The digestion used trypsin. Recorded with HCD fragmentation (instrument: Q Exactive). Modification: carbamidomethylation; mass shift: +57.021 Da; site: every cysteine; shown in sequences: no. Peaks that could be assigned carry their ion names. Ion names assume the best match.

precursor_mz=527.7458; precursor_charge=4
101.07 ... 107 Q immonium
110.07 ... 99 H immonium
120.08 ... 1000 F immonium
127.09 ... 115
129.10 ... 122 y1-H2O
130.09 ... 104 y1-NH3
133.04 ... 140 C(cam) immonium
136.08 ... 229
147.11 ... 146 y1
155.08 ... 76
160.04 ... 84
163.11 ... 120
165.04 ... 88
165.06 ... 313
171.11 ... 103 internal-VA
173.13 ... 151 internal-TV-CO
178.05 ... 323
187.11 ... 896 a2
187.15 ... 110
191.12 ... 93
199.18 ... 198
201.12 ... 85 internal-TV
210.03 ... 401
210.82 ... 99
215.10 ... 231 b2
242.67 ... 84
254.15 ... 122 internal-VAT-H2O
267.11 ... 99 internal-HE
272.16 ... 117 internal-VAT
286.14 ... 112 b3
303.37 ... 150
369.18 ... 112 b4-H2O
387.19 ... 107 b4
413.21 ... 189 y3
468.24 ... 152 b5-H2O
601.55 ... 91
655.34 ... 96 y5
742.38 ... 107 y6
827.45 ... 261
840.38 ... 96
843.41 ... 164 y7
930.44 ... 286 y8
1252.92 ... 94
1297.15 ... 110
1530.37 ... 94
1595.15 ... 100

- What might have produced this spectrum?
  DVATVAFCDAQSTSEIHEK, 0.99